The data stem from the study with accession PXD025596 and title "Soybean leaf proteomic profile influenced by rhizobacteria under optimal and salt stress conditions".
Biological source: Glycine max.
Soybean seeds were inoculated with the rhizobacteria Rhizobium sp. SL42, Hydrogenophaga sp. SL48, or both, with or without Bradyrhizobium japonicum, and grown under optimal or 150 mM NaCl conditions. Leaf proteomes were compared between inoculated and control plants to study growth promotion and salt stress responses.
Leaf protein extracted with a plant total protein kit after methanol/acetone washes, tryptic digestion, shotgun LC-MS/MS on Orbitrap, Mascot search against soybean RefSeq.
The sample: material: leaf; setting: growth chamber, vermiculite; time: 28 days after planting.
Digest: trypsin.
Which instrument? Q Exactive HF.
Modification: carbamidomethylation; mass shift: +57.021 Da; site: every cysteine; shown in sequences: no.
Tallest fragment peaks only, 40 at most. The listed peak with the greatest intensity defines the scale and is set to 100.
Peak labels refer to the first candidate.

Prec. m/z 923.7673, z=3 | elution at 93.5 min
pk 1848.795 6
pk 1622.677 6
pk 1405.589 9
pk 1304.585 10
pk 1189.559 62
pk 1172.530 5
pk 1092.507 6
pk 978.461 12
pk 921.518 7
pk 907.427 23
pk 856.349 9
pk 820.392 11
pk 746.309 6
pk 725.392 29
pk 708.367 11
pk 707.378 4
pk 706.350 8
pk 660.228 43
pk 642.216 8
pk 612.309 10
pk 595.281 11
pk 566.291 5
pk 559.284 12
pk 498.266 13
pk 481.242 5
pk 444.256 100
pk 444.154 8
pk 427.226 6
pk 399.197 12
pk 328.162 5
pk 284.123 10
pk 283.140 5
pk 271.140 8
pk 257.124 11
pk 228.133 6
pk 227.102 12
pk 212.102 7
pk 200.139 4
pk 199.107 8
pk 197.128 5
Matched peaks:
- 444.256: y4
- 1189.559: y11
- 660.228: int(PEGCTD)
- 725.392: b7
- 907.427: y8
- 498.266: b5
- 399.197: b4
- 227.102: int(PE)
- 978.461: y9
- 559.284: y5
- 820.392: y7
- 257.124: int(QQ)
- 708.367: b7-17
- 595.281: y11^2+
- 284.123: int(PEG)
- 612.309: b6
- 1304.585: y12
- 271.140: b3
- 444.154: int(PEGC)
- 706.350: y6
- 199.107: int(PT)
- 212.102: int(PN)
- 921.518: b9
- 1622.677: y15
- 1092.507: y10
- 427.226: y4-17
- 228.133: int(QV)
- 1172.530: y11-17
- 197.128: int(PV)
- 328.162: int(AQQ)
- 481.242: b5-17
- 283.140: int(PNA)
- 200.139: int(QV-28)
- 707.378: b7-18
Proposed sequence: AAQQVNIPVPEGCTDPNASNFDPTAR - firm, 99%
Calculated monoisotopic mass: 2768.2824 Da
Precursor mass error: -0.8 ppm
Backbone bonds with an ion: 16 of 25
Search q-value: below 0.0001